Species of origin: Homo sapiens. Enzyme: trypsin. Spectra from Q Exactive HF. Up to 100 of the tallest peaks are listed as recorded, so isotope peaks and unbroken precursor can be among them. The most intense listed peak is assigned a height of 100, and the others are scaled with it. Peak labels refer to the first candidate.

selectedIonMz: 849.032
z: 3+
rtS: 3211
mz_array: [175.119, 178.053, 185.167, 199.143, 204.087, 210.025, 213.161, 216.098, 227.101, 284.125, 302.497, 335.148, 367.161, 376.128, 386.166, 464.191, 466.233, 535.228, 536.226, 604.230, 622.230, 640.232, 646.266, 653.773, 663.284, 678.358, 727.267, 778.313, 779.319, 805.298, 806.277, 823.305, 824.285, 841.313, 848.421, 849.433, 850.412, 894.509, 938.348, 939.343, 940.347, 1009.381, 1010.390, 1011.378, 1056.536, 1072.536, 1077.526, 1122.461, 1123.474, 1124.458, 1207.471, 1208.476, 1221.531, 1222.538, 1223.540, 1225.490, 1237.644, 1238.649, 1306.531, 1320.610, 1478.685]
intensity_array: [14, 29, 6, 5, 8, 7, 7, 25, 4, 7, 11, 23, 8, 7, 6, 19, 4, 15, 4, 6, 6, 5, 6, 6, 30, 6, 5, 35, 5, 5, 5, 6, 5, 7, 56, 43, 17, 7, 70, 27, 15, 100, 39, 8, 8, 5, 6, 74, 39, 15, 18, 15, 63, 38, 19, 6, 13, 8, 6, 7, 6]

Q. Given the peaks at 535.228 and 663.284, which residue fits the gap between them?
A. The match is glutamine (Q): gap 128.056, residue mass 128.059.

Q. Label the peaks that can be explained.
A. 175.119 -> y1+, 199.143 -> internal-VV, 213.161 -> internal-VL, 216.098 -> b2+, 227.101 -> internal-PE, 284.125 -> internal-PEG, 335.148 -> y2+, 376.128 -> b3+, 464.191 -> y3+, 535.228 -> y4+, 622.230 -> b5-H2O+, 640.232 -> b5+, 646.266 -> y5-NH3+, 663.284 -> y5+, 727.267 -> b6+, 778.313 -> y6+, 779.319 -> y6+ iso1, 823.305 -> b7-H2O+, 824.285 -> b7-NH3+, 841.313 -> b7+, 938.348 -> y7+, 939.343 -> y7+ iso1, 940.347 -> y7+ iso2, 1009.381 -> y8+, 1010.390 -> y8+ iso1, 1122.461 -> y9+, 1123.474 -> y9+ iso1, 1207.471 -> b11-H2O+, 1208.476 -> b11-H2O+ iso1, 1221.531 -> y10+, 1222.538 -> y10+ iso1, 1223.540 -> y10+ iso2, 1225.490 -> b11+, 1306.531 -> b12-H2O+, 1320.610 -> y11+, 1478.685 -> y13+

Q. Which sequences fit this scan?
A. SQC(cam)TYSNPEGTVVLAC(cam)DQAQ(deam)C(cam)R 99%

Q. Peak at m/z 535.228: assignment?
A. Peak m/z 535.228 -> y4+: the last 4 residues (AQCR), charge 1+.

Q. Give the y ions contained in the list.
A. y1, y2, y3, y4, y5, y6, y7, y8, y9, y10, y11 and y13.

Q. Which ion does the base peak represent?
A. Ion: y8+. m/z: 1009.381. Corresponds to the last 8 residues (ACDQAQCR), charge 1+.